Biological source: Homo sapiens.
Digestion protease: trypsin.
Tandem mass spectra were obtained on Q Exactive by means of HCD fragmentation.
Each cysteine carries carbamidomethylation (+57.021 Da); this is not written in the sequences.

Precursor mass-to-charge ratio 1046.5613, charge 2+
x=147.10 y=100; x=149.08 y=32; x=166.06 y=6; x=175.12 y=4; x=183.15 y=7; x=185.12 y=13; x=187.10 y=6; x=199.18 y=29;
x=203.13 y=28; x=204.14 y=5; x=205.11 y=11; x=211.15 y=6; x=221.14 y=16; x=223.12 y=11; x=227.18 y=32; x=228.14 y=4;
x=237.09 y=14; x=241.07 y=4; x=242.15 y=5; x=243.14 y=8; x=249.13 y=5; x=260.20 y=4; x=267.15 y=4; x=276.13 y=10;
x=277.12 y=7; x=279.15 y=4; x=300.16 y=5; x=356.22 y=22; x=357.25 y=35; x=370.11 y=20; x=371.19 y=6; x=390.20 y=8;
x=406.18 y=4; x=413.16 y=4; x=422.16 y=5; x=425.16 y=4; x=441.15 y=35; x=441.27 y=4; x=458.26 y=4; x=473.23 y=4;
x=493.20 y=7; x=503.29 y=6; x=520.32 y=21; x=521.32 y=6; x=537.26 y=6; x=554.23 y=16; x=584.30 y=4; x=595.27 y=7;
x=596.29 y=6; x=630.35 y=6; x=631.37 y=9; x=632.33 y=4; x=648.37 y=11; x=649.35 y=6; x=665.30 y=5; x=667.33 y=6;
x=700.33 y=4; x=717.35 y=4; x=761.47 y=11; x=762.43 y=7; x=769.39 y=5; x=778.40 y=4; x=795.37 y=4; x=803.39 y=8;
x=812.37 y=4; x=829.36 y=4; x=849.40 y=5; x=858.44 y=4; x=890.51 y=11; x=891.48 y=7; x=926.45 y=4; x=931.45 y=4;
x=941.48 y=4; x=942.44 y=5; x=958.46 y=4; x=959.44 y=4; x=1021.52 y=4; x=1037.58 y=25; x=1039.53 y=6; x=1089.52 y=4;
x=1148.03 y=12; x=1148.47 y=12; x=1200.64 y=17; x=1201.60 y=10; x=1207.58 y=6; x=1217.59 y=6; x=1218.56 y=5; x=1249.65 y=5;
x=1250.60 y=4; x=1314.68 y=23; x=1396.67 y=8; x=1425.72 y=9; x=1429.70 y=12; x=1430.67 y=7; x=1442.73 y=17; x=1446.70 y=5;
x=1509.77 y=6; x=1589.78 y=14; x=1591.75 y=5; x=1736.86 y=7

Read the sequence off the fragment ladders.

The precursor m/z of 1046.5613 at charge 2+ translates to a neutral mass of 2091.108 Da.

Starting from water plus a proton (19.018), the y series reads from the C-terminus:
y2 260.20: +241.18 = a mass that would fit K + L/I
y3 357.25: +97.05 = P
y4 520.32: +163.07 = Y
y5 648.37: +128.05 = Q
y6 761.47: +113.10 = L/I
y7 890.51: +129.04 = E
y8 1037.58: +147.07 = F
y9 1200.64: +163.06 = Y
y10 1314.68: +114.04 = N
y11 1442.73: +128.05 = Q
y12 1589.78: +147.05 = F
y13 1736.86: +147.08 = F
Step from the last y ion to MH+: 355.26 = a gap, not read here

For the b series, read from the N-terminus and start from a proton (1.007):
b2 227.18: +226.17 = perhaps L/I + L/I
b3 356.22: +129.04 = E
b4 503.29: +147.07 = F

These singly charged ions give only part of the sequence: <gap 226.17>EFFQNYFELQYP<gap 241.18>. Mass does not tell L from I, so L stands for either.

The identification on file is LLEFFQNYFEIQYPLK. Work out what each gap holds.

226.17: LL, 226.168 by calculation
241.18: LK, 241.179 by calculation
Its calculated mass is 2091.072 Da, and the precursor gives 2091.108.

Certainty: very strong, 99%
What each peak is:
a2 199.18
b2 227.18
y2 260.20
b3 356.22
y3 357.25
b4 503.29
y4 520.32
y5 648.37
y6 761.47
y7 890.51
y8 1037.58
y9 1200.64
y10 1314.68
y11-NH3 1425.72
y11 1442.73
y12 1589.78
y13 1736.86